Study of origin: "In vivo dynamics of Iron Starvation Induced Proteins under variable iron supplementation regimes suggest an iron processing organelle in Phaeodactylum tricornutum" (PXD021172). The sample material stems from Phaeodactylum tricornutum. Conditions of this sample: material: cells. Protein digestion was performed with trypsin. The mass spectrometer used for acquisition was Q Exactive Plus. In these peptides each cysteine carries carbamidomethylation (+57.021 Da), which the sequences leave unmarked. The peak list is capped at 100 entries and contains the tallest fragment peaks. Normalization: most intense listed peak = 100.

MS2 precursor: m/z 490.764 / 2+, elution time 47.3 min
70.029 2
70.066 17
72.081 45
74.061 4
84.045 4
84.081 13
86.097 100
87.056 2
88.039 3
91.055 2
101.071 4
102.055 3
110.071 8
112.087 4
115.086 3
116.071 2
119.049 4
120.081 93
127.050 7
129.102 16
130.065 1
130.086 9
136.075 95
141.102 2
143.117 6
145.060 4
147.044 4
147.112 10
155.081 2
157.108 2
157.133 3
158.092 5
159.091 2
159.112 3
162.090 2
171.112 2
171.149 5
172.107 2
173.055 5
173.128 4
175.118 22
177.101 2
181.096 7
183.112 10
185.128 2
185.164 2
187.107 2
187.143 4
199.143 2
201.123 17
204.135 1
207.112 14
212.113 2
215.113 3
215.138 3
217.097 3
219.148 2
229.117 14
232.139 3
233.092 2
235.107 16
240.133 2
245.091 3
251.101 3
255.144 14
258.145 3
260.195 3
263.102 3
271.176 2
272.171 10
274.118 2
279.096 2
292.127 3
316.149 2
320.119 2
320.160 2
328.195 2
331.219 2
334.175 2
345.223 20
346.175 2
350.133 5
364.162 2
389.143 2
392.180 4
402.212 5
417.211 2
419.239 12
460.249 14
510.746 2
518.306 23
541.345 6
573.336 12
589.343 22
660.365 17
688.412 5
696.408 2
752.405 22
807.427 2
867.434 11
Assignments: y1+ = 175.118, y2+ = 272.171, y3+ = 419.239, y4+ = 518.306, y5+ = 589.343, y6+ = 752.405, y7+ = 867.434, b2+ = 229.117, b3+ = 392.180, y1-H2O+ = 157.108, y1-NH3+ = 158.092, y2-NH3+ = 255.144, y3-NH3+ = 402.212, a2+ = 201.123, int. AV-CO = 143.117, int. AV = 171.112, int. YA-CO = 207.112, int. YA = 235.107, int. DY-CO = 251.101, int. DY = 279.096, int. YAV = 334.175, int. DYA = 350.133, immonium P = 70.066, immonium V = 72.081, immonium L/I = 86.097, immonium D = 88.039, immonium R-NH3 = 112.087, immonium F = 120.081, immonium Y = 136.075
Suggested sequence: LDYAVFPR (high)
PTMs: none
Theoretical neutral mass: 979.5127 Da
Intensity explained: 67%
Cleavages seen: 7 of 7
Source protein: Uncharacterized protein (PTTT1_LOCUS2418, A0A8J9RZ00)
Location: 43-50
Measured neutral mass: 979.513 Da
Likely co-fragmented peptide: GDFSIDLGR/2 at m/z 490.25, with b2+ = 173.055, y2+ = 232.139, y3+ = 345.223, y4+ = 460.249, y5+ = 573.336, y6+ = 660.365, y7+ = 807.427